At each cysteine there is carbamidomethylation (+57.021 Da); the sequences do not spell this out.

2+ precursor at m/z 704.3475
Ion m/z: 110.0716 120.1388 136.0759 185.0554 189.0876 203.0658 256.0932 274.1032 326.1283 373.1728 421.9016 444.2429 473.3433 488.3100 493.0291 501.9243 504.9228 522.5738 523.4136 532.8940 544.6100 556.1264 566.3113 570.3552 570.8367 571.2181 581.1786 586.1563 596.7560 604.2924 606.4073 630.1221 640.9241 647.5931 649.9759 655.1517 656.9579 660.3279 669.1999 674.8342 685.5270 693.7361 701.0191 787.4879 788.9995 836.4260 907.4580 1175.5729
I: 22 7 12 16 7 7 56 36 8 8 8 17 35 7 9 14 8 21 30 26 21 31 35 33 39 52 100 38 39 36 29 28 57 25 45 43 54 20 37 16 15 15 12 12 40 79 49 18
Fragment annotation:
444.2429: y4
836.4260: y8
907.4580: y9
203.0658: b2
274.1032: b3
373.1728: b4
185.0554: b2-H2O
256.0932: b3-H2O
110.0716: imm. H
Peptide: DSAVQAPASHPAEK (high)
Mods: none | Elemental formula: C59H94N18O22 | Calculated mass: 1406.6790 Da | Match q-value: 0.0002 | Source protein: Ubiquitin carboxyl-terminal hydrolase (Tb04.30O21.180, Q583H3) | Observed mass: 1406.680 Da | Stretches of unproven order: D1-S2, P7-H10, P11-K14

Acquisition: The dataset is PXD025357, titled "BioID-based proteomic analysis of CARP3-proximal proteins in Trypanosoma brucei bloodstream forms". Taxonomy: Trypanosoma brucei. Experimental condition: material: cells; time: bloodstream form. Enzymatic digestion was performed using trypsin. The instrument was Q Exactive. Fragments with a clear isotope pattern were recalculated as singly charged ions.